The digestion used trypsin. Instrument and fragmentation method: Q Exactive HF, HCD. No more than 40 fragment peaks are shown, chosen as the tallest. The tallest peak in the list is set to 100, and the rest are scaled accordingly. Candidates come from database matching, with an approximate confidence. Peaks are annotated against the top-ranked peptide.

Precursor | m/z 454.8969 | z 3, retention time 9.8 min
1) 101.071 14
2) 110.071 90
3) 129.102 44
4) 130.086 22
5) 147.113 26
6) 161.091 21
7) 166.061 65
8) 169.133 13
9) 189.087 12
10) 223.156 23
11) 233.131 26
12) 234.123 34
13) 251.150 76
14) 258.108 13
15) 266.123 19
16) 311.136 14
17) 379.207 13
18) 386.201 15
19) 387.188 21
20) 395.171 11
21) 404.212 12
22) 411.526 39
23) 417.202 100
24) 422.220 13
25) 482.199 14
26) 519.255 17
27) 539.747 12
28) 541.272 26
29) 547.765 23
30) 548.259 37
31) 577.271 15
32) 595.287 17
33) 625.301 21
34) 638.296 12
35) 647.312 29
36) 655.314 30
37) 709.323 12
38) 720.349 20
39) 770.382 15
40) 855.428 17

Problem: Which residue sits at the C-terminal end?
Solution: K, lysine.

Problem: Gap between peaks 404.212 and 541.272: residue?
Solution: The gap equals 137.060 and corresponds to histidine (H), which has a residue mass of 137.059.

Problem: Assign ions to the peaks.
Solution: y1 = 147.113, y3 = 404.212, y4 = 541.272, y5 = 655.314, y7 = 855.428, y10^2 = 625.301, y10^3 = 417.202, b2 = 251.150, b3 = 379.207, b5 = 595.287, y1-18 = 129.102, y1-17 = 130.086, y3-18 = 386.201, y3-17 = 387.188, y5-17 = 638.296, y9-18^2 = 547.765, y9-17^2 = 548.259, b5-18 = 577.271, a2 = 223.156, int. QE = 258.108, int. HQ = 266.123, int. HQES = 482.199, immonium Q = 101.071, immonium H = 110.071

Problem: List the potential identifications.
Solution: IHQESINHQEK
Conf.: confident, 99%